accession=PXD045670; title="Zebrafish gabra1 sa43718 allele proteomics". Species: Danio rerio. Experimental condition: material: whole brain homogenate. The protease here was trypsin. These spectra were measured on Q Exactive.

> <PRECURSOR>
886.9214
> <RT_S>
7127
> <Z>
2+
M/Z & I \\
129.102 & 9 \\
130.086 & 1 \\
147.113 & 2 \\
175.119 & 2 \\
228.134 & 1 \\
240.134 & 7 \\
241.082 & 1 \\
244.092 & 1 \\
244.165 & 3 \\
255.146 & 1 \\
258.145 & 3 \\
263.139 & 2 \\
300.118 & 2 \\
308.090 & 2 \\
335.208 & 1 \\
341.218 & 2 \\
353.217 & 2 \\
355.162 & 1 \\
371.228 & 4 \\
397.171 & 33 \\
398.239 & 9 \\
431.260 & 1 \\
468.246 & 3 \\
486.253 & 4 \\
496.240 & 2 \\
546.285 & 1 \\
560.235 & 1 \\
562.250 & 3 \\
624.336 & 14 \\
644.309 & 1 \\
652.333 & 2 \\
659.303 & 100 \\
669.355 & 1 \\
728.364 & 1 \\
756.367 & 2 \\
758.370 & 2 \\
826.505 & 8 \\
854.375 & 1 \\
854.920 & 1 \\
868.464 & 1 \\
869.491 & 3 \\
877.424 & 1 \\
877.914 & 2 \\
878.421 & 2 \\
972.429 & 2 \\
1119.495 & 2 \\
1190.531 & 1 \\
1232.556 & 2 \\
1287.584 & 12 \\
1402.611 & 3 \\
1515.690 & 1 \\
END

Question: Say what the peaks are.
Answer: 147.113 y(1) +K, 244.165 y(2) +P, 398.239 y(4) +PG, 728.364 y(7) +NSE, 972.429 y(9) +ED, 1119.495 y(10) +F, 1190.531 y(11) +A, 1287.584 y(12) +P, 1402.611 y(13) +D, 1515.690 y(14) +L, 258.145 b(2) +EK, 371.228 b(3) +L, 486.253 b(4) +D, 129.102 y(1)-H2O, 130.086 y(1)-NH3, 240.134 b(2)-H2O, 353.217 b(3)-H2O, 468.246 b(4)-H2O, 877.914 precursor-H2O^2, 560.235 int(PAFED), 878.421 precursor-H2O^2 13C

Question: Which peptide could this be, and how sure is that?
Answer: EKLDPAFEDNSEPGPK (98%)